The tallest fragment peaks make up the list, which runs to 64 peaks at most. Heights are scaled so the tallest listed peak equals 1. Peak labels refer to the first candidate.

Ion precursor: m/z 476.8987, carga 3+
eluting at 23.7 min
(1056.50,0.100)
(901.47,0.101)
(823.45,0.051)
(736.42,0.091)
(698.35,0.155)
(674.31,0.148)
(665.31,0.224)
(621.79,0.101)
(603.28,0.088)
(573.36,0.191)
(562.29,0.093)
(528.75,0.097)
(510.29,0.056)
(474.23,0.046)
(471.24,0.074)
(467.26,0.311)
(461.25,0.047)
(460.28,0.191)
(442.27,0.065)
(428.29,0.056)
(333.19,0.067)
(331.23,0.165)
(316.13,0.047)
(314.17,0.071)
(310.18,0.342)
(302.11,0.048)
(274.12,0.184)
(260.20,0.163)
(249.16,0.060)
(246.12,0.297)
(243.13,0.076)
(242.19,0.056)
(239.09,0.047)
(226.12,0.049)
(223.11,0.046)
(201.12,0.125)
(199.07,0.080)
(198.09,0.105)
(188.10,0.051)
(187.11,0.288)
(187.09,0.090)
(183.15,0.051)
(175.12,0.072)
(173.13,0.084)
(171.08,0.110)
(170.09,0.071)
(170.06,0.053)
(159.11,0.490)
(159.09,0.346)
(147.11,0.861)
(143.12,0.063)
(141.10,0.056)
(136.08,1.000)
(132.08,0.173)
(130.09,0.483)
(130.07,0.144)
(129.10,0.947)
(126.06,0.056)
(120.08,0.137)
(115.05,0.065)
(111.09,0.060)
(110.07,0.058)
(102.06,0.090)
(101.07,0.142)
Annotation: 147.11 = y1, 310.18 = y2, 510.29 = y4, 698.35 = y6, 471.24 = y8^2, 1056.50 = y9, 528.75 = y9^2, 621.79 = y10^2, 665.31 = y11^2, 187.11 = b2, 129.10 = y1-H2O, 130.09 = y1-NH3, 159.11 = a2, 173.13 = int(TV-CO), 201.12 = int(TV), 246.12 = int(SW-CO), 274.12 = int(SW), 302.11 = int(WD), 136.08 = immonium Y, 159.09 = immonium W
Proposed peptide: VSWDDKGMTVYK
Estimated confidence: secure, 99%
Chemical formula: C64H97N15O20S
Mass error: -0.9 ppm
Explained intensity: 61%
Cleavages seen: 8 of 11
Organism: Aliivibrio salmonicida
Observed mass: 1427.674 Da
Residues the ladder does not order: D5-K6, G7-M8, T9-V10
Another precursor seems to contribute: QSYLEAIK/2 at m/z 476.26, with 260.20 = y2, 331.23 = y3, 460.28 = y4, 573.36 = y5, 736.42 = y6, 823.45 = y7

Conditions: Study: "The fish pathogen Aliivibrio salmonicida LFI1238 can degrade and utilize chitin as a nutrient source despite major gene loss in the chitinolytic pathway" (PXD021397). This one is from Aliivibrio salmonicida LFI1238. Experimental condition: strain: LFI1238; medium: minimal medium with 1% beta-chitin as sole carbon source; time: mid-exponential phase. Enzymatic digestion was performed using trypsin. For these measurements the instrument was Q Exactive and fragmentation was done by HCD.